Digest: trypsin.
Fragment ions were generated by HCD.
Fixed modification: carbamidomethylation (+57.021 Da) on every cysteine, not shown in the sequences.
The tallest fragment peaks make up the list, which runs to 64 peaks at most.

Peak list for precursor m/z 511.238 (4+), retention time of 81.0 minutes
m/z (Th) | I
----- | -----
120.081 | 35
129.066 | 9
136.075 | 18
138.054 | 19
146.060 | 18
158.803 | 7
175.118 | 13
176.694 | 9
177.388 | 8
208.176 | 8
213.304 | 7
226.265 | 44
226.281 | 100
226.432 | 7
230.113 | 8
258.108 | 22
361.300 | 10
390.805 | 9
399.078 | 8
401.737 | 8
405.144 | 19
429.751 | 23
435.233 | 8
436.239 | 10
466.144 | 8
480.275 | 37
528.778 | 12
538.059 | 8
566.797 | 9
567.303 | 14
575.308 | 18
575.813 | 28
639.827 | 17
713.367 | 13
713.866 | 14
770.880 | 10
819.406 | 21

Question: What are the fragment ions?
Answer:
y1+ 175.12
y3+ 435.23
y7++ 429.75
y8++ 480.28
y9++ 575.31
y10++ 639.83
y11++ 713.37
y12++ 770.88
y13++ 819.41
b3+ 258.11
b4+ 405.14
y9-NH3++ 566.80
a3+ 230.11
imm F 120.08
imm Y 136.08
y11++ M+1 713.87

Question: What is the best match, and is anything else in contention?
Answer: {"ADAM[Oxidation]PDFEW[Trp->Kynurenin]TGPLRPYR": "high, 90%"}

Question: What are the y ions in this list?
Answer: y1, y3, y7, y8, y9, y10, y11, y12 and y13.

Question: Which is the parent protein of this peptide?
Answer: Methionine aminopeptidase (CHLRE_06g279750v5, A8J1Z0, Chlamydomonas reinhardtii), residues 73 to 89.

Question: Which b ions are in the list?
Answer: b3 and b4.